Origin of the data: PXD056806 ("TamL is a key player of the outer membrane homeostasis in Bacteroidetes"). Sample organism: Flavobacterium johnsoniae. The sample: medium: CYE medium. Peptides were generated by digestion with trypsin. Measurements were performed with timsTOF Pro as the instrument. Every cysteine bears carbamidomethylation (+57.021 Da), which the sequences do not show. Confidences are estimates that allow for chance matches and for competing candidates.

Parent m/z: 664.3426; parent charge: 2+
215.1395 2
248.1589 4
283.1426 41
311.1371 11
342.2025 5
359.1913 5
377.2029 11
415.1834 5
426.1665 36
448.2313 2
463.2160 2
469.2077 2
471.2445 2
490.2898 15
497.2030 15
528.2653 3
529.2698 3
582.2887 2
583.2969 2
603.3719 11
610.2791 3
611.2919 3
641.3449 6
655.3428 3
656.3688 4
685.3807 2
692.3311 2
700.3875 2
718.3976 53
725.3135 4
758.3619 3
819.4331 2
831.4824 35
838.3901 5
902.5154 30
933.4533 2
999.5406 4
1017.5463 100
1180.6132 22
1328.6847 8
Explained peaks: y2+ = 248.1589; a2+ = 283.1426; b2+ = 311.1371; IDI internal = 342.2025; y3-H2O+ = 359.1913; y3+ = 377.2029; DAID internal = 415.1834; b3+ = 426.1665; YDAI internal = 463.2160; a4+ = 469.2077; DIIE internal = 471.2445; y4+ = 490.2898; b4+ = 497.2030; y10-NH3++ = 582.2887; y5+ = 603.3719; b5+ = 610.2791; prec-H2O++ = 655.3428; y6-H2O+ = 700.3875; y6+ = 718.3976; b6+ = 725.3135; y7+ = 831.4824; b7+ = 838.3901; y8+ = 902.5154; y9-H2O+ = 999.5406; y9+ = 1017.5463; y10+ = 1180.6132
Hits: {"FYDAIDIIETK": "99%"}
Molecular formula: C62H94N12O20
Precursor error: -0.1 ppm
Matched intensity: 91%
Source protein: Small ribosomal subunit protein uS7 (rpsG, A5FMY4)
Location: 42-52
Species: Flavobacterium johnsoniae
Residues whose order the peaks leave open: T10-K11